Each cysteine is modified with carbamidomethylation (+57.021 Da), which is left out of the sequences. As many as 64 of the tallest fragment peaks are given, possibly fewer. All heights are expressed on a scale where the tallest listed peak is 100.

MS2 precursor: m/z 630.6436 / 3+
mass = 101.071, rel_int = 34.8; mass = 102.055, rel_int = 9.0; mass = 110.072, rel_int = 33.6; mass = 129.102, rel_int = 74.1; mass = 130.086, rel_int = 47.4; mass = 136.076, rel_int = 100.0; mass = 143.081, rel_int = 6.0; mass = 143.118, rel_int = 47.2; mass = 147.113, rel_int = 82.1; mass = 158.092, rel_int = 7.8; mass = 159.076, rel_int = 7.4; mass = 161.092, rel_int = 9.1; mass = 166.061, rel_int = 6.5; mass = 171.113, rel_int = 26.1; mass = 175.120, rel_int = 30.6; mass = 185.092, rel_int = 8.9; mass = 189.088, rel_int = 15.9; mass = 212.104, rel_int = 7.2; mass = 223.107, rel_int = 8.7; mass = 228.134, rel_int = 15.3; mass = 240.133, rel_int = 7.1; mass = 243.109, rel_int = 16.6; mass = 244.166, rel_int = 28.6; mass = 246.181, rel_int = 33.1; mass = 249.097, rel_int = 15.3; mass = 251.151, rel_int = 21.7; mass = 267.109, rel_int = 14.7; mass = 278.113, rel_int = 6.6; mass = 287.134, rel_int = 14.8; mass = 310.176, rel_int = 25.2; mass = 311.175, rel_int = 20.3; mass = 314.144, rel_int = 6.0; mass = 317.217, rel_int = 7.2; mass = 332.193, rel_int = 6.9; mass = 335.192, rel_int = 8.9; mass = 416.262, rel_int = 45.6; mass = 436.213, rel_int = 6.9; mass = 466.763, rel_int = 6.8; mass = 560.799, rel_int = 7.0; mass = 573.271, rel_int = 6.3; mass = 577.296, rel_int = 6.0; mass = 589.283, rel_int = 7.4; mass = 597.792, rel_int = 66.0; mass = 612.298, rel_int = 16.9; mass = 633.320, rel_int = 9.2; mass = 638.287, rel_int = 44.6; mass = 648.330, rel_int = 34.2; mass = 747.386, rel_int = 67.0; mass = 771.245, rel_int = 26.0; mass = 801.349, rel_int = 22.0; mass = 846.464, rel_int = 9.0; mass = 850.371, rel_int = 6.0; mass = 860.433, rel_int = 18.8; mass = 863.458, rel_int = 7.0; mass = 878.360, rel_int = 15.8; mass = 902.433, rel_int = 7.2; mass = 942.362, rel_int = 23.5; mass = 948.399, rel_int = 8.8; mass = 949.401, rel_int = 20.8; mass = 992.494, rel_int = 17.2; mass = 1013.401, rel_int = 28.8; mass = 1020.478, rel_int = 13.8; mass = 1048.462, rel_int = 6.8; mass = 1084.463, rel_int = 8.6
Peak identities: {"101.071": "imm(Q)", "102.055": "imm(E)", "129.102": "y1-18", "130.086": "y1-17", "143.118": "a2", "147.113": "y1", "171.113": "b2", "244.166": "a3", "246.181": "y2", "287.134": "internal TGQ", "311.175": "b4-18", "633.320": "y6"}
Candidates, best first:
1. AVTGQTSEQQLNSANDVK, probability 90%
Modified residues: none
Molecular formula: C76H128N24O32
Calculated monoisotopic mass: 1888.9126 Da
Precursor error: -1.9 ppm
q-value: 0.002
Protein's organism: Neurospora crassa
Measured neutral mass: 1888.909 Da
Probably co-isolated: LHGTNDYNQVVANQSTK (3+, m/z 630.31): b2 251.151, y3 335.192, y5 577.296, b6 638.287, y6 648.330, b7 801.349, y8 846.464

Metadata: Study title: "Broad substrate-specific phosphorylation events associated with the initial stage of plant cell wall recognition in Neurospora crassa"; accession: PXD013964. Species: Neurospora crassa. Conditions of this sample: strain: FGSC 2489; genotype: wild type; medium: Vogel's salts, pre-grown on 2% sucrose; treatment: glucomannodextrins; dose: 2 mM; time: 2 minute. The protease here was trypsin. Tandem mass spectra were obtained on Q Exactive.